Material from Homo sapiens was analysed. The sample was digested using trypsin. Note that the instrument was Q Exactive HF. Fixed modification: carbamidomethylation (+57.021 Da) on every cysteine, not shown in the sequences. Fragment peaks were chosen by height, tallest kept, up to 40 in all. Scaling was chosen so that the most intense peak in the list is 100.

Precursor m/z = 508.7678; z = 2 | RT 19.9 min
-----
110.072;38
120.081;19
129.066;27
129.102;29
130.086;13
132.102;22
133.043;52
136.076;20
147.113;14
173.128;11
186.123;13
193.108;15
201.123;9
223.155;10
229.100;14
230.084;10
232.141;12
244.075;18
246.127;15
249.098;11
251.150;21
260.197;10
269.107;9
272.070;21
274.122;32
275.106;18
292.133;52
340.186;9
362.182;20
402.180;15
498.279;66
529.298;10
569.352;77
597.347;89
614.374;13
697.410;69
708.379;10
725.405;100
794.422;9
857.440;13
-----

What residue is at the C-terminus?
Leucine or isoleucine, symbol L/I.

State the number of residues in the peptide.
Residues: 9.

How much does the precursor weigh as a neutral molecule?
1015.521 Da, i.e. (m/z − 1.00728) × 2.

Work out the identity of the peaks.
132.10: y1 +L, 292.13: y2 +C, 498.28: b5, 597.35: b6 +V, 725.41: b7 +Q, 274.12: y2-H2O, 402.18: y3-H2O, 708.38: b7-NH3, 569.35: a6, 697.41: a7, 133.04: imm. C(cam)

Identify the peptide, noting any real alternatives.
RLGNGVQCL (99%)